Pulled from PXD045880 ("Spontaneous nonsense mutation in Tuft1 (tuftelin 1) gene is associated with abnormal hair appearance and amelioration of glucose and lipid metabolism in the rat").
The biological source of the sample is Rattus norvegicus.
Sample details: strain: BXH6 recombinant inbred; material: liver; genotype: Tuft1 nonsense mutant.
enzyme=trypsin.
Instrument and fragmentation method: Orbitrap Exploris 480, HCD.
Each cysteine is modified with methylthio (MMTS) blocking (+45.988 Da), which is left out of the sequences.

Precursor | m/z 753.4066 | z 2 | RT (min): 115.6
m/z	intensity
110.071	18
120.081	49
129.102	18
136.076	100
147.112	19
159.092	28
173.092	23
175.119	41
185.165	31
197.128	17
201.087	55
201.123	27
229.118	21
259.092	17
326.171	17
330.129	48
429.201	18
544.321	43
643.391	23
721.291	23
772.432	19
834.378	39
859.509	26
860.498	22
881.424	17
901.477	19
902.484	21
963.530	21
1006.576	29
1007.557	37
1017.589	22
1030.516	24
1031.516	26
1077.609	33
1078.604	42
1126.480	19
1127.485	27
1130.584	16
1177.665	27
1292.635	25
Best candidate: AEEVAFWTQLLAK (0.99)
Modified residues: none; Molecular formula: C71H108N16O20; Precursor mass error: +4.0 ppm; Explained intensity: 36%; Cleavages seen: 6 of 12; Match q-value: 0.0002; Measured neutral mass: 1504.799 Da; Order not shown by the fragments: A1-E2, W7-A12
Peaks accounted for:
201.087,b2
120.081,imm F
330.129,b3
1078.604,y9 M+1
1077.609,y9
1006.576,y8
159.092,imm W
201.123,y2-NH3
859.509,y7
173.092,a2
147.112,y1
429.201,b4
129.102,y1-H2O